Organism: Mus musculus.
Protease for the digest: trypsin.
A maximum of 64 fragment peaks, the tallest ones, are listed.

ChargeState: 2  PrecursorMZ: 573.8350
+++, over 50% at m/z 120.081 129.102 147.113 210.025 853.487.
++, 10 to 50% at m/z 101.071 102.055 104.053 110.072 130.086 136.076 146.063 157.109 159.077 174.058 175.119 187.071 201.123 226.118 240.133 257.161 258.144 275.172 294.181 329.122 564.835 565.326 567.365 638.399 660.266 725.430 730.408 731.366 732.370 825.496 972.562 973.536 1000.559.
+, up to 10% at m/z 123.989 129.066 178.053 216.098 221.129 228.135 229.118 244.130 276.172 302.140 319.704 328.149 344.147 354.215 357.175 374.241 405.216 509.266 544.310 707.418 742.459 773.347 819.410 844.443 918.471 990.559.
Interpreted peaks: 147.113 is y1+ | 294.181 is y2+ | 509.266 is y4+ | 990.559 is y9+ | 567.365 is b5+ | 638.399 is b6+ | 319.704 is b6++ | 725.430 is b7+ | 853.487 is b8+ | 1000.559 is b9+ | 129.102 is y1-H2O+ | 130.086 is y1-NH3+ | 276.172 is y2-H2O+ | 405.216 is y3-NH3+ | 972.562 is y9-H2O+ | 973.536 is y9-NH3+ | 707.418 is b7-H2O+ | 354.215 is b7-H2O++ | 825.496 is a8+ | 564.835 is precursor-H2O++ | 565.326 is precursor-NH3++ | 101.071 is imm(Q) | 120.081 is imm(F)
Candidate: RPVTLASQFK 99%
PTMs: none
Error: -0.2 ppm
Organism: Mus musculus
Order not shown by the fragments: P2-L5